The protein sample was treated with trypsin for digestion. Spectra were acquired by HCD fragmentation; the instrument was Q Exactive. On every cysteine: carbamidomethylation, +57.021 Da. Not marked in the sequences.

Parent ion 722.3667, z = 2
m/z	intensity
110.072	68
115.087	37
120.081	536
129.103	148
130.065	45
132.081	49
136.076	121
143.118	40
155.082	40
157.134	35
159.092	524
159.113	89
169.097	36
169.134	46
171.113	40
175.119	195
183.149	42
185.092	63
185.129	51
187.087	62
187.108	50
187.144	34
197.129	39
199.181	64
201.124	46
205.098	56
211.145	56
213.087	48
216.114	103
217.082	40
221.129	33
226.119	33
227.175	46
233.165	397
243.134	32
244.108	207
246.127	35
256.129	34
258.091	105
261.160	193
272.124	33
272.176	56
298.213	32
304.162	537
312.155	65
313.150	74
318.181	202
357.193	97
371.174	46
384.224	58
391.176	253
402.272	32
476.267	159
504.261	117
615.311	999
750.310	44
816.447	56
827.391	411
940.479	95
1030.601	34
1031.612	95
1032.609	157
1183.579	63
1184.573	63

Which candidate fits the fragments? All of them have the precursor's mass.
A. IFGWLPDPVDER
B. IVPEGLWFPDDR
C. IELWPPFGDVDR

A, peptide IFGWLPDPVDER. Ion types: b and y; matched: 9 for A, 1 for B and 3 for C.

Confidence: near certain, 99%
Identified fragments: imm(F) (120.081); imm(W) (159.092); internal-PV-CO (169.134); y1+ (175.119); internal-LP-CO (183.149); internal-PD-CO (185.092); internal-PV (197.129); internal-FG (205.098); internal-LP (211.145); internal-PD (213.087); internal-GW-CO (216.114); a2+ (233.165); internal-GW (244.108); b2+ (261.160); y2+ (304.162); internal-DPV (312.155); b3+ (318.181); internal-GWL (357.193); internal-FGW (391.176); a4+ (476.267); b4+ (504.261); y5+ (615.311); y7+ (827.391); y8+ (940.479); y10+ (1183.579); y10+ 13C (1184.573)